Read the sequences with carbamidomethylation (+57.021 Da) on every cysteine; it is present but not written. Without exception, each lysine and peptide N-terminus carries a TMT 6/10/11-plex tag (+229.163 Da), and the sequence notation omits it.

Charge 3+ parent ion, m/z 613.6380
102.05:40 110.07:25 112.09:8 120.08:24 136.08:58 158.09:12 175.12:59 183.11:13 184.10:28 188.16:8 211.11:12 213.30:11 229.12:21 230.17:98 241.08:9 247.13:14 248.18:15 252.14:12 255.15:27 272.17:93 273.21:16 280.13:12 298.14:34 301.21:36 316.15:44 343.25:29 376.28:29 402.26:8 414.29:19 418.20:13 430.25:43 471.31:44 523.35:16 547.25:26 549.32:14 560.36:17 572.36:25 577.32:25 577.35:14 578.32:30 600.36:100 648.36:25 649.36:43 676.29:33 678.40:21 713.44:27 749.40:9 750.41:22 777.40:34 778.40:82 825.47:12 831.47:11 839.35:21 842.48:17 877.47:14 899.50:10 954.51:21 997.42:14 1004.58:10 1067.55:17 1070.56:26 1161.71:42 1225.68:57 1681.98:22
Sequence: LQELEGTYEENER
Chance of being right: 0.99
Chemical formula: C75[13C]4H124N19[15N]O30
Mass error: +1.4 ppm
Share of listed intensity explained: 36%
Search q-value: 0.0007
Species: Homo sapiens
Neutral mass: 1837.892 Da
Order not fixed by the main ion series: N11-E12
Interpreted peaks: 175.12 [y1]; 418.20 [y3]; 547.25 [y4]; 676.29 [y5]; 839.35 [y6]; 997.42 [y8]; 343.25 [b1]; 471.31 [b2]; 600.36 [b3]; 713.44 [b4]; 842.48 [b5]; 899.50 [b6]; 158.09 [y1-NH3]; 572.36 [a3]; 102.05 [imm. E]; 112.09 [imm. R-NH3]; 136.08 [imm. Y]; 230.17 [whole tag]

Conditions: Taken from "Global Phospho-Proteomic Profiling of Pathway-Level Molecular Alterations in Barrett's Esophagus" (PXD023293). This one is from Homo sapiens. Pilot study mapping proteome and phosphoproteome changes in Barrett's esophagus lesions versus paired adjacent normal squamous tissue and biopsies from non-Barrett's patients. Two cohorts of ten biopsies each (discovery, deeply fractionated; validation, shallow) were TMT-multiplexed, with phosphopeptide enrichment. Sample conditions: material: esophageal biopsy; multiplexed: Barrett's esophagus, paired adjacent normal and non-Barrett's control biopsies. Enzymatic digestion was performed using trypsin. Source instrument: Q Exactive HF-X. Peaks come from MaxQuant's processed lists, in which most multiply charged fragments are given as 1+.